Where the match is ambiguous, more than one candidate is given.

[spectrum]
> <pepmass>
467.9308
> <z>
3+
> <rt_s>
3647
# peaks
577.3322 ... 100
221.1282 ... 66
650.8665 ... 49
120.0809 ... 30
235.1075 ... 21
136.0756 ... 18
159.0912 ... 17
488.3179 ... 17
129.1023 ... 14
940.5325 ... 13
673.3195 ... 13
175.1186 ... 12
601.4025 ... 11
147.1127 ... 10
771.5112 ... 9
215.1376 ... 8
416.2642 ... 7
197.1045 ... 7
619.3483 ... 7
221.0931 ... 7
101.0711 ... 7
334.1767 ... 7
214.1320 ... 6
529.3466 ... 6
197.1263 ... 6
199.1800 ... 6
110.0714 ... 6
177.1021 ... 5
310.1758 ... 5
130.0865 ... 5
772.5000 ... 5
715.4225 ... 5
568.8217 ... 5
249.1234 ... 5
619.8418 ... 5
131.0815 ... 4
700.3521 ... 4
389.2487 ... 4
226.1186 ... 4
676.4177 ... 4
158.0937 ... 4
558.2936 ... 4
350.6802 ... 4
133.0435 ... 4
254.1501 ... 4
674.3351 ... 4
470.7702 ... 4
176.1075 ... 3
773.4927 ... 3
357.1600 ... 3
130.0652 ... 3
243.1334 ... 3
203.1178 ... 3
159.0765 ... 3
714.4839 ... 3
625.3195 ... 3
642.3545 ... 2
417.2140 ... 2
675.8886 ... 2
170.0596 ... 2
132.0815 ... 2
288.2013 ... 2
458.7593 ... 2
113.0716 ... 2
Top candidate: TFGRPQWLQLR
Probability correct: 99%
Modified residues: none; Monoisotopic mass: 1400.7677 Da; Explained intensity: 55%; Bonds covered: 8 of 10; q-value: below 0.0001; Species: Nasonia vitripennis; Residues the ladder does not order: G3-R4, P5-Q6
Peak annotations:
101.0711	imm. Q
120.0809	imm. F
158.0937	y1-NH3
159.0912	imm. W
175.1186	y1
221.1282	a2
226.1186	internal-PQ
249.1234	b2
288.2013	y2
416.2642	y3
470.7702	y7^2
529.3466	y4
568.8217	y9-NH3^2
577.3322	y9^2
642.3545	y10-NH3^2
650.8665	y10^2
715.4225	y5
940.5325	y7

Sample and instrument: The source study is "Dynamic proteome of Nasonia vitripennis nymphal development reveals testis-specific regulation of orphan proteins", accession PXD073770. The sample was obtained from Nasonia vitripennis. Digestion enzyme: trypsin. Run on Q Exactive HF.